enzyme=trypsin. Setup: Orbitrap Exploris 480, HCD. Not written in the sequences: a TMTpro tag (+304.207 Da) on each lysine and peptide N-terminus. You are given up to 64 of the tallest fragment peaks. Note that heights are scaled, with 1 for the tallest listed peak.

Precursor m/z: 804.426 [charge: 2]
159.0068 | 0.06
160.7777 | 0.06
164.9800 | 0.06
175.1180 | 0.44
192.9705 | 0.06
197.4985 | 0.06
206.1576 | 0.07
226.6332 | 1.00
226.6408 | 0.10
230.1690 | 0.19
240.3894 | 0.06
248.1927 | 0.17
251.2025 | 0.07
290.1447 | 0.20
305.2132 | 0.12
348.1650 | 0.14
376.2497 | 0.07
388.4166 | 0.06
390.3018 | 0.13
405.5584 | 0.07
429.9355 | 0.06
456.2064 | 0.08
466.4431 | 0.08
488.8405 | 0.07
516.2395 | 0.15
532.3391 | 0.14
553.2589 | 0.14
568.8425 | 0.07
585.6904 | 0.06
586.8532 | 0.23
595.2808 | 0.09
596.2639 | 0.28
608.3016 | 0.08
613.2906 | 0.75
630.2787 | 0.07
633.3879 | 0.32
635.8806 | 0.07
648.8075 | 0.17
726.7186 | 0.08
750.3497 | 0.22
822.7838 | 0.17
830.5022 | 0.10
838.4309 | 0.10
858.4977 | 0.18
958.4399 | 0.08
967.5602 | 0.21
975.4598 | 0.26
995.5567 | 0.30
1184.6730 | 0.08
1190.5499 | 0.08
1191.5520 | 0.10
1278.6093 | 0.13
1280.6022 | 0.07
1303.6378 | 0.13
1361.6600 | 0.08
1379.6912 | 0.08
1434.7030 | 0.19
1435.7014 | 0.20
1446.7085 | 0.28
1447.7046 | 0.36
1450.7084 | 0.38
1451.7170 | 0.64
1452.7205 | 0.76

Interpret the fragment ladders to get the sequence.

The precursor's neutral mass is 1606.837 Da, given m/z 804.426 and charge 2+.

Reading the y ions from the C-terminus, with water plus a proton (19.018) as the start:
y1 175.1180: +156.1002 = R
y2 290.1447: +115.0267 = D
y4 516.2395: +226.0948 = a gap that may be E + P (this step gives no order)
y5 613.2906: +97.0511 = P
y6 750.3497: +137.0591 = H
y8 975.4598: +225.1101 = a gap that may be P + Q (this step gives no order)
y10 1190.5499: +215.0901 = a gap that may be N + T, or Q + S (this step gives no order)
From the end of the y ladder to the whole peptide (MH+): 417.29 = L/I with the terminal +304.21

Starting from a proton (1.007), the b series reads from the N-terminus:
b2 532.3391: +531.3318 = a gap that may be A + R, or L/I + N, or Q + V, after taking off the terminal +304.21 (this step gives no order)
b3 633.3879: +101.0488 = T
b5 858.4977: +225.1098 = a gap that may be P + Q (this step gives no order)
b6 995.5567: +137.0590 = H

Joining the ladders at b 532.3391 and y 1190.5499: 114.04 = N

That gives LNT<gap 225.1098>HP<gap 226.0948>DR; these steps do not settle the rest. Each L may be isoleucine.

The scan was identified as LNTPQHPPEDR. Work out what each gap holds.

- PQ: calculated 225.111, observed 225.1098
- PE: calculated 226.095, observed 226.0948
Peptide mass: 1606.839 Da (calculated).

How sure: 99%
Fragment matches:
  175.1180 y1
  290.1447 y2
  305.2132 cleaved tag
  390.3018 a1
  516.2395 y4
  532.3391 b2
  595.2808 y5-H2O
  596.2639 y5-NH3
  613.2906 y5
  633.3879 b3
  750.3497 y6
  830.5022 a5
  858.4977 b5
  958.4399 y8-NH3
  967.5602 a6
  975.4598 y8
  995.5567 b6
  1190.5499 y10
  1191.5520 y10 iso1